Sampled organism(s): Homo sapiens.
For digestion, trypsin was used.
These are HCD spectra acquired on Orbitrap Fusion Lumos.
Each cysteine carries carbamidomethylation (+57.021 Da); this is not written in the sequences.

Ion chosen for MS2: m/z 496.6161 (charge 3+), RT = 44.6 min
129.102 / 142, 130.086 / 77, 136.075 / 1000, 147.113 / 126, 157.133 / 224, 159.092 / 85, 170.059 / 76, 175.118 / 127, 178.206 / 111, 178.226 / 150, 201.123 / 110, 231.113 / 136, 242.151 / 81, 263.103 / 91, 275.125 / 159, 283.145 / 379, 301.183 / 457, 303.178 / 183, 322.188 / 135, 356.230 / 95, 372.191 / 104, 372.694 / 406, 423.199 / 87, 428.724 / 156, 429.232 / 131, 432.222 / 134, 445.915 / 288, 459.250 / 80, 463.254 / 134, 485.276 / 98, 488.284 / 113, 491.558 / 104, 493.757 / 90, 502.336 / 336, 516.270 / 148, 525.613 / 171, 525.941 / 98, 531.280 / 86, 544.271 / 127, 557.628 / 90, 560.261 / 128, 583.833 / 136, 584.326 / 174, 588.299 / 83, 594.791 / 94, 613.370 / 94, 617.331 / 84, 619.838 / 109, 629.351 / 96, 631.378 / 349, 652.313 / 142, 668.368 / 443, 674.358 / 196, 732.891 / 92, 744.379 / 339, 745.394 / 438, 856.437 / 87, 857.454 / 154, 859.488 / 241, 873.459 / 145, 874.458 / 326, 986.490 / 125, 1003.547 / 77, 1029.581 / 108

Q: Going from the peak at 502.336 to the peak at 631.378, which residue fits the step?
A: The spacing of 129.042 matches glutamate (E), whose residue mass is 129.043.

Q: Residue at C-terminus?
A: Lysine, symbol K.

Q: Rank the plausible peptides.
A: ALHHGIDLEK[+114.0429]IK
ID confidence: near certain, 99%

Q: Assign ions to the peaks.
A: 147.113 = y1, 502.336 = y3, 631.378 = y4, 859.488 = y6, 1029.581 = y8, 583.833 = y9^2, 322.188 = b3, 459.250 = b4, 516.270 = b5, 629.351 = b6, 744.379 = b7, 372.694 = b7^2, 857.454 = b8, 429.232 = b8^2, 986.490 = b9, 493.757 = b9^2, 129.102 = y1-H2O, 130.086 = y1-NH3, 613.370 = y4-H2O, 157.133 = a2, 423.199 = int. HGID

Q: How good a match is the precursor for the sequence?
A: Since the calculated m/z is 496.6158, the error works out to +0.6 ppm.

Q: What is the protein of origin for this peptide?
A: Aspartate--tRNA ligase, cytoplasmic (DARS1, P14868), residues 442 to 453.